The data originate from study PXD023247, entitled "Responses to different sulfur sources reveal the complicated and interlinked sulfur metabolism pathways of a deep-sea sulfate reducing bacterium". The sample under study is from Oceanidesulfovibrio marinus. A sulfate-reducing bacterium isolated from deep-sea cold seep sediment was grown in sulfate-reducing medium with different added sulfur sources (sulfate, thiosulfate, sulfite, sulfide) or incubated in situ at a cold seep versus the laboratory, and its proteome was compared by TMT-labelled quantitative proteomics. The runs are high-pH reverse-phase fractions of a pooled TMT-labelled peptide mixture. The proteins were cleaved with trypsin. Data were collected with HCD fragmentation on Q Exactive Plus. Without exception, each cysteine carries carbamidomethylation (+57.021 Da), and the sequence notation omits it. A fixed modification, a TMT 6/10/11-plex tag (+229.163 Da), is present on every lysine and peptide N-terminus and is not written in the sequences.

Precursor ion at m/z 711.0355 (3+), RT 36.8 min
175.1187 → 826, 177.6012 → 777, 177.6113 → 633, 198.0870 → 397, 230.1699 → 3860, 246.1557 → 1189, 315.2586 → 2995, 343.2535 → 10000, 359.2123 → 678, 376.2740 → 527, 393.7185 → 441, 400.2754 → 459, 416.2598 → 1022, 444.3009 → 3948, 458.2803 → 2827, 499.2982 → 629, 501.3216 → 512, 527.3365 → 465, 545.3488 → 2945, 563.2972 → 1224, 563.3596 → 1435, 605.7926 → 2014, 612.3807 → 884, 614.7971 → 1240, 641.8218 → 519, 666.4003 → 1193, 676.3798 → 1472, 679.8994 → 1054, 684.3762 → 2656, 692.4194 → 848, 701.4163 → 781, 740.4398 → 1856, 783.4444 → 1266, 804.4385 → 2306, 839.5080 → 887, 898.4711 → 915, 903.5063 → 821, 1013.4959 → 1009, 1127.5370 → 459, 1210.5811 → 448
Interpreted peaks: y1 +R = 175.12; y2 +A = 246.16; y4 +GI = 416.26; y5 +M(+15.99) = 563.30; y6 +I = 676.38; y7 +Q = 804.44; y8 +V = 903.51; b1 +E = 359.21; b2 +V = 458.28; b4 +PE = 684.38; b5 +V = 783.44; b6 +D = 898.47; b7 +D = 1013.50; b8 +N = 1127.54; y5-CH4SO = 499.30; y6-CH4SO = 612.38; y7-CH4SO = 740.44; y8-CH4SO = 839.51; b9-H2O = 1210.58; a3 = 527.34; tag ion = 230.17
First choice: EVPEVDDNTVQIM(+15.99)GIAR - 0.99
Formula: C87[13C]4H152N23[15N]O32S; Precursor error: +0.8 ppm; Bond coverage: 14 of 16; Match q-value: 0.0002; Protein match: Transcription termination/antitermination protein NusA (nusA, A0A6P1ZGN3); Taxon: Oceanidesulfovibrio marinus; Neutral mass: 2130.085 Da; Order taken from the database: P3-E4, G14-I15